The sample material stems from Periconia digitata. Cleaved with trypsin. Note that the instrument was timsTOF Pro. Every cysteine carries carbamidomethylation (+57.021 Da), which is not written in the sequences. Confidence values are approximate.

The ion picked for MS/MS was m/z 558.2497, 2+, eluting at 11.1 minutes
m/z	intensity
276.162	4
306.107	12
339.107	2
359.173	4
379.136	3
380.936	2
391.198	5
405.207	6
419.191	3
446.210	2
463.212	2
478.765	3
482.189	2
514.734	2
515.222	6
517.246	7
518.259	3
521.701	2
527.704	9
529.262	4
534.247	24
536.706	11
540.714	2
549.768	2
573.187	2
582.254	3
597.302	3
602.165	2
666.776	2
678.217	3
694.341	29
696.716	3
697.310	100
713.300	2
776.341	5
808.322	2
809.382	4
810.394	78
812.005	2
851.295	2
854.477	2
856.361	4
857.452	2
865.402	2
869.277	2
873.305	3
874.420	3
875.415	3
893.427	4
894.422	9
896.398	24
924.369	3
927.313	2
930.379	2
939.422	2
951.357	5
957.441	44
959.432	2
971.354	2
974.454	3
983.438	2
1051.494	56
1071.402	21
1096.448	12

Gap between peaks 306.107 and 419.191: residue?
A residue mass of 113.084, that of leucine or isoleucine (L/I), matches the observed gap of 113.084.

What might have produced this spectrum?
SAM(ox)IYEETR (prob. 99%)

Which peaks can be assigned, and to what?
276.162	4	y2
306.107	12	b3
339.107	2	?
359.173	4	?
379.136	3	?
380.936	2	?
391.198	5	a4
405.207	6	y3
419.191	3	b4
446.210	2	?
463.212	2	?
478.765	3	?
482.189	2	?
514.734	2	y8++
515.222	6	?
517.246	7	?
518.259	3	b5-CH4SO
521.701	2	?
527.704	9	?
529.262	4	?
534.247	24	y4
536.706	11	?
540.714	2	?
549.768	2	?
573.187	2	?
582.254	3	b5
597.302	3	?
602.165	2	?
666.776	2	?
678.217	3	?
694.341	29	?
696.716	3	?
697.310	100	y5
713.300	2	?
776.341	5	b7-CH4SO
808.322	2	?
809.382	4	?
810.394	78	y6
812.005	2	?
851.295	2	?
854.477	2	?
856.361	4	?
857.452	2	?
865.402	2	?
869.277	2	?
873.305	3	?
874.420	3	?
875.415	3	?
893.427	4	y7-CH4SO
894.422	9	?
896.398	24	?
924.369	3	?
927.313	2	?
930.379	2	?
939.422	2	y7-H2O
951.357	5	?
957.441	44	y7
959.432	2	?
971.354	2	?
974.454	3	?
983.438	2	?
1051.494	56	?
1071.402	21	?
1096.448	12	?

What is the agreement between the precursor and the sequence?
The theoretical m/z is 558.2555, which gives an error of -10.4 ppm.

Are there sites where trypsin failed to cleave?
Zero.

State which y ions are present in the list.
y2, y3, y4, y5, y6, y7 and y8.

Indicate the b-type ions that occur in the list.
b3, b4 and b5.